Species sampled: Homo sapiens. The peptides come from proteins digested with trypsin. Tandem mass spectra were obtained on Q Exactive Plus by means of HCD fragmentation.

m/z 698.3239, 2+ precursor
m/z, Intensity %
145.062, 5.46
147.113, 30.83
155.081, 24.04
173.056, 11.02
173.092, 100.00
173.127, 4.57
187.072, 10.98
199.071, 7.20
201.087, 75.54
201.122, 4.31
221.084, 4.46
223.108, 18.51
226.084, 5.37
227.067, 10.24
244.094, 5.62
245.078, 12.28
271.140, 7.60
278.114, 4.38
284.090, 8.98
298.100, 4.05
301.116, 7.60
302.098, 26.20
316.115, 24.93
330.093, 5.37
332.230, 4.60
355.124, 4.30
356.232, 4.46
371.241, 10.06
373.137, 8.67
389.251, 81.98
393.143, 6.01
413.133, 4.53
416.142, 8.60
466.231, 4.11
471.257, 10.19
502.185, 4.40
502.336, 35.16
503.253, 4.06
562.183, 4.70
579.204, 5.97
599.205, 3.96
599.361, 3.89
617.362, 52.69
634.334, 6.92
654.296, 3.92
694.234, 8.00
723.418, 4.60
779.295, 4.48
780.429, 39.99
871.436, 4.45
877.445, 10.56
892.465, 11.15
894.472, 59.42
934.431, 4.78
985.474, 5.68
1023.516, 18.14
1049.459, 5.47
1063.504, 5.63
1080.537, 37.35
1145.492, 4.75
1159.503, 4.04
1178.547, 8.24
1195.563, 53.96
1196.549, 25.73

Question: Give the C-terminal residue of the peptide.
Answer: Residue: lysine (K).

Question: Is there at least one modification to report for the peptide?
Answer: Modified: yes (a diglycine remnant of ubiquitin on K10).

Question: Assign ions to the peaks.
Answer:
147.113	y1 +K
389.251	y2 +K[GG]
502.336	y3 +I
617.362	y4 +D
780.429	y5 +Y
894.472	y6 +N
1023.516	y7 +E
1080.537	y8 +G
1195.563	y9 +D
201.087	b2 +AE
316.115	b3 +D
373.137	b4 +G
502.185	b5 +E
371.241	y2-H2O
877.445	y6-NH3
503.253	y7-H2O 2+
1063.504	y8-NH3
1178.547	y9-NH3
654.296	y10-NH3 2+
298.100	b3-H2O
355.124	b4-H2O
173.092	a2
145.062	int(DG-CO)
173.056	int(DG)
187.072	int(GE)
226.084	int(EN-H2O)
227.067	int(ED-H2O)
244.094	int(EN)
245.078	int(ED)
278.114	int(NY)
284.090	int(EDG-H2O)
301.116	int(GEN)
302.098	int(EDG)
356.232	int(IK[GG])
393.143	int(NYD)
416.142	int(DGEN)
471.257	int(DIK[GG])

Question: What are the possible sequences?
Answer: AEDGENYDIK[GG]K
Probability: 95%

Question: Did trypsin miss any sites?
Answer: Count: 0.

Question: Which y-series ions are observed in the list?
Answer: y1, y2, y3, y4, y5, y6, y7, y8 and y9.

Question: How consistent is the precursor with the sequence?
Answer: Error in ppm: +1.3 (calculated m/z 698.3230).